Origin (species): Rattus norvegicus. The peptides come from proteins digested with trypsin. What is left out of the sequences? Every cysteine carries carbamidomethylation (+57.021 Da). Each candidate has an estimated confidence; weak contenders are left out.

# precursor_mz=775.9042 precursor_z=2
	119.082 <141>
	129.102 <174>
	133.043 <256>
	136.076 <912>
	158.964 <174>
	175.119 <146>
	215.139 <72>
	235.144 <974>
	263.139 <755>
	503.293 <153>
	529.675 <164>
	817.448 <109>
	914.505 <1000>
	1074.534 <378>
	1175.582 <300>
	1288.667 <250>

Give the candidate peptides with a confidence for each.
YVLTCPSNLGTGLR - secure, 99%

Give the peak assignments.
| m/z | ion |
|---|---|
| 175.119 | y1 |
| 503.293 | y5 |
| 817.448 | y8 |
| 914.505 | y9 |
| 1074.534 | y10 |
| 1175.582 | y11 |
| 1288.667 | y12 |
| 263.139 | b2 |
| 235.144 | a2 |
| 215.139 | int(LT) |
| 133.043 | imm(C(cam)) |
| 136.076 | imm(Y) |